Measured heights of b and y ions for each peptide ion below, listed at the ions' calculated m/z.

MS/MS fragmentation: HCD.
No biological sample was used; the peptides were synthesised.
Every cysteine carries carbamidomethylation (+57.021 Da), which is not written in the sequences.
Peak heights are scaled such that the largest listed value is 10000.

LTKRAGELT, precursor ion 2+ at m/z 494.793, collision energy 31
(120.066 5098) = y(1)
(215.139 2900) = b(2)
(233.150 2000) = y(2)
(378.722 3601) = b(7) 2+
(387.727 1400) = y(7) 2+
(435.264 10000) = b(8) 2+
(438.251 4500) = y(8) 2+
(499.335 600) = b(4)
(646.352 1500) = y(6)
(756.436 8398) = b(7)
(774.447 3999) = y(7)
(869.520 2800) = b(8)
(875.495 2500) = y(8)

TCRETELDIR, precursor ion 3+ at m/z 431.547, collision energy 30
(175.119 1200) = y(1)
(258.661 200) = y(4) 2+
(262.086 200) = b(2)
(274.118 300) = b(4) 2+
(288.203 10000) = y(2)
(324.642 200) = b(5) 2+
(389.163 200) = b(6) 2+
(403.230 2600) = y(3)
(418.187 400) = b(3)
(516.314 1801) = y(4)
(547.229 600) = b(4)
(596.293 1801) = y(9) 2+
(645.357 1000) = y(5)
(648.277 900) = b(5)
(746.404 200) = y(6)
(777.320 1600) = b(6)

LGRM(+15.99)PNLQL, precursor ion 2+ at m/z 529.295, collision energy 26
(132.102 800) = y(1)
(171.113 200) = b(2)
(260.160 2800) = y(2)
(327.214 400) = b(3)
(343.176 3101) = b(6) 2+
(373.245 500) = y(3)
(399.718 4500) = b(7) 2+
(463.747 10000) = b(8) 2+
(472.753 400) = y(8) 2+
(474.249 1400) = b(4)
(571.302 200) = b(5)
(584.340 500) = y(5)
(685.345 4500) = b(6)
(798.429 8501) = b(7)
(887.477 200) = y(7)
(926.488 1801) = b(8)
(944.498 800) = y(8)

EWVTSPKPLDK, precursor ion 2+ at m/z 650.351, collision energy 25
(147.113 2000) = y(1)
(262.140 1200) = y(2)
(316.129 6099) = b(2)
(349.216 200) = y(6) 2+
(375.224 200) = y(3)
(392.732 400) = y(7) 2+
(415.198 2100) = b(3)
(443.256 1100) = y(8) 2+
(472.277 3101) = y(4)
(492.790 3101) = y(9) 2+
(516.245 800) = b(4)
(585.830 2000) = y(10) 2+
(600.372 300) = y(5)
(603.277 600) = b(5)
(697.424 5601) = y(6)
(784.456 4500) = y(7)
(828.425 300) = b(7)
(885.504 10000) = y(8)
(984.572 6201) = y(9)
(1038.562 700) = b(9)
(1153.589 1700) = b(10)

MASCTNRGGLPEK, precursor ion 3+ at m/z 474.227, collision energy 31
(147.113 1700) = y(1)
(203.085 1600) = b(2)
(276.155 300) = y(2)
(290.117 200) = b(3)
(373.208 3999) = y(3)
(435.743 200) = y(8) 2+
(486.267 1000) = y(9) 2+
(566.282 1500) = y(10) 2+
(600.335 300) = y(6)
(609.798 9702) = y(11) 2+
(645.317 10000) = y(12) 2+
(870.479 200) = y(8)
(971.527 500) = y(9)

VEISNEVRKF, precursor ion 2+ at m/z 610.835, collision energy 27
(166.086 700) = y(1)
(229.118 9702) = b(2)
(294.181 600) = y(2)
(342.202 1300) = b(3)
(396.722 200) = y(6) 2+
(429.234 500) = b(4)
(440.238 1500) = y(7) 2+
(450.282 900) = y(3)
(496.780 8901) = y(8) 2+
(528.296 600) = b(9) 2+
(549.351 1700) = y(4)
(561.301 3601) = y(9) 2+
(672.320 400) = b(6)
(678.393 1100) = y(5)
(771.388 100) = b(7)
(792.436 2600) = y(6)
(879.468 10000) = y(7)
(927.489 900) = b(8)
(992.552 7402) = y(8)
(1055.584 100) = b(9)
(1121.595 800) = y(9)

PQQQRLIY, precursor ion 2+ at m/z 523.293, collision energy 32
(182.081 1700) = y(1)
(226.119 4800) = b(2)
(295.165 600) = y(2)
(319.672 4700) = b(5) 2+
(354.177 700) = b(3)
(376.214 7002) = b(6) 2+
(410.737 200) = y(6) 2+
(432.756 2300) = b(7) 2+
(474.767 200) = y(7) 2+
(482.236 200) = b(4)
(564.350 900) = y(4)
(638.337 1200) = b(5)
(692.409 2500) = y(5)
(751.421 2200) = b(6)
(820.468 10000) = y(6)
(864.505 800) = b(7)
(948.526 6299) = y(7)

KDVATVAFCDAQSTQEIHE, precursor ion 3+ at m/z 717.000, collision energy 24
(148.060 1111) = y(1)
(285.119 4443) = y(2)
(343.198 1111) = b(3)
(398.203 1111) = y(3)
(414.235 1111) = b(4)
(515.282 2222) = b(5)
(527.246 2222) = y(4)
(554.261 2222) = b(10) 2+
(614.351 4443) = b(6)
(655.305 2222) = y(5)
(659.272 1111) = y(11) 2+
(685.388 6665) = b(7)
(697.324 1111) = b(13) 2+
(756.352 3333) = y(6)
(832.456 4443) = b(8)
(843.384 10000) = y(7)
(971.443 3333) = y(8)
(1107.514 2222) = b(10)
(1157.507 1111) = y(10)
(1178.551 1111) = b(11)

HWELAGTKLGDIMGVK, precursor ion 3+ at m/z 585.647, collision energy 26
(147.113 3101) = y(1)
(246.181 600) = y(2)
(303.203 500) = y(3)
(324.146 3201) = b(2)
(416.733 500) = y(8) 2+
(462.240 600) = b(8) 2+
(480.781 1300) = y(9) 2+
(518.782 3301) = b(9) 2+
(531.305 400) = y(10) 2+
(547.327 1899) = y(5)
(559.816 500) = y(11) 2+
(566.272 1899) = b(4)
(595.334 500) = y(12) 2+
(604.807 2300) = b(11) 2+
(637.309 800) = b(5)
(651.876 1300) = y(13) 2+
(661.349 600) = b(12) 2+
(662.354 700) = y(6)
(694.331 800) = b(6)
(716.397 6201) = y(14) 2+
(719.376 6299) = y(7)
(755.380 1500) = b(14) 2+
(795.378 3201) = b(7)
(804.914 1600) = b(15) 2+
(809.437 10000) = y(15) 2+
(832.460 7002) = y(8)
(923.473 600) = b(8)